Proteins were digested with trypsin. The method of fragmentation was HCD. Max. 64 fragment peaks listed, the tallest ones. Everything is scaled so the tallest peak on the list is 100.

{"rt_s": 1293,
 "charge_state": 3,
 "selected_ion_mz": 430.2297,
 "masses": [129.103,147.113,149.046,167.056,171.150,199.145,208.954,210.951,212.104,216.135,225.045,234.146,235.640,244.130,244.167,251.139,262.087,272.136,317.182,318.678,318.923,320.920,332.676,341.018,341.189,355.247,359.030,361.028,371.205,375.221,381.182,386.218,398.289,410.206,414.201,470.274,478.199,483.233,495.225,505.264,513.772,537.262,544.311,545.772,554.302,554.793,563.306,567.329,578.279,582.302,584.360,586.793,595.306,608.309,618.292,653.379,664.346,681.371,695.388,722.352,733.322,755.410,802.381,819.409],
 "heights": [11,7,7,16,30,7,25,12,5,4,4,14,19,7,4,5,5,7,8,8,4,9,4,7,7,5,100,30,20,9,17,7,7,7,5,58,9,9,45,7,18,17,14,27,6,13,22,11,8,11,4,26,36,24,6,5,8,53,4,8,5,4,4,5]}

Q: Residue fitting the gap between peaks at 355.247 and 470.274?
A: The gap amounts to 115.027; the matching residue is aspartate (D) at residue mass 115.027.

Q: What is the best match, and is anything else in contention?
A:
  VVRDPNLNM(ox)SK (prob. 99%)

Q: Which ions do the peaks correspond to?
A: 147.113 [y1] | 234.146 [y2] | 381.182 [y3] | 495.225 [y4] | 608.309 [y5] | 722.352 [y6] | 819.409 [y7] | 410.206 [y7++] | 545.772 [y9++] | 595.306 [y10++] | 199.145 [b2] | 355.247 [b3] | 470.274 [b4] | 235.640 [b4++] | 567.329 [b5] | 681.371 [b6] | 341.189 [b6++] | 129.103 [y1-H2O] | 216.135 [y2-H2O] | 317.182 [y3-CH4SO] | 478.199 [y4-NH3] | 544.311 [y5-CH4SO] | 755.410 [y7-CH4SO] | 802.381 [y7-NH3] | 513.772 [y9-CH4SO++] | 537.262 [y9-NH3++] | 563.306 [y10-CH4SO++] | 586.793 [y10-NH3++] | 664.346 [b6-NH3] | 332.676 [b6-NH3++] | 171.150 [a2] | 653.379 [a6] | 212.104 [int PN] | 262.087 [int NM(ox)] | 272.136 [int RD] | 371.205 [int VRD] | 483.233 [int RDPN]

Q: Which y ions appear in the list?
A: y1, y2, y3, y4, y5, y6, y7, y9 and y10.

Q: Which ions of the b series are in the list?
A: b2, b3, b4, b5 and b6.

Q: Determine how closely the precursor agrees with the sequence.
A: The calculated m/z comes out at 430.2274, for an error of +5.2 ppm.

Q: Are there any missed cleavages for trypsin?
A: The chain stayed uncut after R3, which makes 1.